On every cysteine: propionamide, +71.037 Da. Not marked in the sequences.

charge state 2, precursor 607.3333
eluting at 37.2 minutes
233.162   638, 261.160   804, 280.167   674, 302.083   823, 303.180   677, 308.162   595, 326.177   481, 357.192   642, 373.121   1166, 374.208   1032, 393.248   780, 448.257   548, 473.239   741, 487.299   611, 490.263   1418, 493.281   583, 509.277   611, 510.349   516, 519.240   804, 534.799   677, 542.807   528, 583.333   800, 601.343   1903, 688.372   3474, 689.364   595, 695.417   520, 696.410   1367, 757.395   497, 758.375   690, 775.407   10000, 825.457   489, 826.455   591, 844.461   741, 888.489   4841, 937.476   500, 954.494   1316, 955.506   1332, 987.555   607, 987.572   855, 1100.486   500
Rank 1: EPVLSSNLAQR [secure]
Modifications: none | Bonds covered: 9 of 10 | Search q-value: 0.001 | Peptide ends: one end was not made by the enzyme | Order not shown by the fragments: Q10-R11
Matched peaks:
303.180,y2
374.208,y3
487.299,y4
601.343,y5
688.372,y6
775.407,y7
888.489,y8
987.555,y9
542.807,y10^2
326.177,b3
357.192,y3-NH3
757.395,y7-H2O
758.375,y7-NH3
308.162,b3-H2O

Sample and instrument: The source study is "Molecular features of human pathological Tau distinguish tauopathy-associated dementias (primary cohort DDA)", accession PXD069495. Species sampled: Homo sapiens. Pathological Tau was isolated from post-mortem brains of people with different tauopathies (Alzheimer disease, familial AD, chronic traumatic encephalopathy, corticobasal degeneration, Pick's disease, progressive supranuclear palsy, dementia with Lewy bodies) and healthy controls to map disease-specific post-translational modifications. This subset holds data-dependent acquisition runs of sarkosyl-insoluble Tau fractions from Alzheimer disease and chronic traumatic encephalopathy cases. Cortex homogenised, sarkosyl-insoluble fraction isolated by ultracentrifugation, FASP trypsin digestion with acrylamide alkylation, C18 desalting; nanoElute C18 90 min gradient on timsTOF Pro in DDA-PASEF mode. Sample conditions: material: cerebral cortex; clinical group: Alzheimer disease; extract: sarkosyl-insoluble fraction. Digested with trypsin. The experiment used timsTOF Pro as its mass spectrometer.